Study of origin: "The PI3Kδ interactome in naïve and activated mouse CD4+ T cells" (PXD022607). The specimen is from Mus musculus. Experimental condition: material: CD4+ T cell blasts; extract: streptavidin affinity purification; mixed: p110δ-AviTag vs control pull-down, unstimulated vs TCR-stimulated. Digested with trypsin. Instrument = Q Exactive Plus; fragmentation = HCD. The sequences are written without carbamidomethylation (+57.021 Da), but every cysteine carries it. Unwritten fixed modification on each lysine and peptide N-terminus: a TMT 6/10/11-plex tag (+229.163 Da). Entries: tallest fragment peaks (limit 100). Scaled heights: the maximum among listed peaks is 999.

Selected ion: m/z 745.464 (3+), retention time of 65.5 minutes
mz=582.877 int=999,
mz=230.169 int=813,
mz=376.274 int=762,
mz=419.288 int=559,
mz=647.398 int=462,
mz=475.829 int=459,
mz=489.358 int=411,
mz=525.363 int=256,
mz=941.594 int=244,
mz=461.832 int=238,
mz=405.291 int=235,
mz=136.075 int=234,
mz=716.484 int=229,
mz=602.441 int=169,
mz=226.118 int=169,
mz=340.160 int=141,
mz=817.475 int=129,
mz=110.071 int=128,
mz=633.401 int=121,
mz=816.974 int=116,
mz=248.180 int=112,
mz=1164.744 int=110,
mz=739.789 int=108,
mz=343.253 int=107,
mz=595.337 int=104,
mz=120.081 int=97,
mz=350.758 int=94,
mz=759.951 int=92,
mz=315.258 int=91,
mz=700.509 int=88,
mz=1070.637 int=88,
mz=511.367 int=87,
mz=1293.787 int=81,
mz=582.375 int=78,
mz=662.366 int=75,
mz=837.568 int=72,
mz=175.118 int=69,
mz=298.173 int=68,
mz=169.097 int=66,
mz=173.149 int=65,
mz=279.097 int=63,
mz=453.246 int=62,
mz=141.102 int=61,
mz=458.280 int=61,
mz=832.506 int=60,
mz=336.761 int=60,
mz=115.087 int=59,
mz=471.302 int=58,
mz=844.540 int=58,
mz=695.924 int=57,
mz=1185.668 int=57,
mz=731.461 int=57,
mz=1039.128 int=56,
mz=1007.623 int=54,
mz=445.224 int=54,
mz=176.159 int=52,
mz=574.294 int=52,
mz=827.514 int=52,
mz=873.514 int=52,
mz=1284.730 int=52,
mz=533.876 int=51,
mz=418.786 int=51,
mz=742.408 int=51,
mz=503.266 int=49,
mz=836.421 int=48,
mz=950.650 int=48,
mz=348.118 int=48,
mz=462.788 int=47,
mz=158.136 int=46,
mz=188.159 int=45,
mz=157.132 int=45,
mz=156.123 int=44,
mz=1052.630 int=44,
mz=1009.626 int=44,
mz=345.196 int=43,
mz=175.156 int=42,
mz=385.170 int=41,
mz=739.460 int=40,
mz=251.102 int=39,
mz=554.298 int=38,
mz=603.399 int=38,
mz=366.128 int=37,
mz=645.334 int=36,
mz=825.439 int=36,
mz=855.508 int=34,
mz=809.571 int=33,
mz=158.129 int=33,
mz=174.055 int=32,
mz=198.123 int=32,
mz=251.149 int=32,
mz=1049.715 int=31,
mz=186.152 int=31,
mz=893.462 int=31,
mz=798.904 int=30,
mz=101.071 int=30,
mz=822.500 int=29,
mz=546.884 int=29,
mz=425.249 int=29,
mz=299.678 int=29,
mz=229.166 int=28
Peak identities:
| m/z | ion |
|---|---|
| 101.071 | imm(Q) |
| 110.071 | imm(H) |
| 198.123 | int PQ-CO |
| 226.118 | int PQ |
| 230.169 | intact tag |
| 251.149 | int HL |
| 315.258 | a1 |
| 340.160 | int PQN |
| 343.253 | b1 |
| 350.758 | b2^2 |
| 376.274 | y1 |
| 419.288 | b3^2 |
| 453.246 | int PQNL |
| 462.788 | y6-NH3^2 |
| 471.302 | y6^2 |
| 475.829 | b4^2 |
| 489.358 | y2 |
| 525.363 | b5^2 |
| 582.877 | b6^2 |
| 602.441 | y3 |
| 647.398 | b7^2 |
| 695.924 | b8^2 |
| 700.509 | b2 |
| 716.484 | y4 |
| 739.460 | p-H2O^3 |
| 739.789 | p-NH3^3 |
| 759.951 | b9^2 |
| 809.571 | a3 |
| 816.974 | b10^2 |
| 817.475 | b10^2 isotope |
| 827.514 | y5-NH3 |
| 837.568 | b3 |
| 844.540 | y5 |
| 873.514 | b11^2 |
| 941.594 | y6 |
| 950.650 | b4 |
| 1049.715 | b5 |
| 1052.630 | y7-H2O |
| 1070.637 | y7 |
| 1164.744 | b6 |
| 1185.668 | y8 |
| 1284.730 | y9 |
| 1293.787 | b7 |
Top hit: LKHLVDEPQNLIK
How sure: high
Molecular formula: C94[13C]12H179N22[15N]3O26
Calculated monoisotopic mass: 2233.3767 Da
Explained intensity: 69%
Residues whose order the peaks leave open: none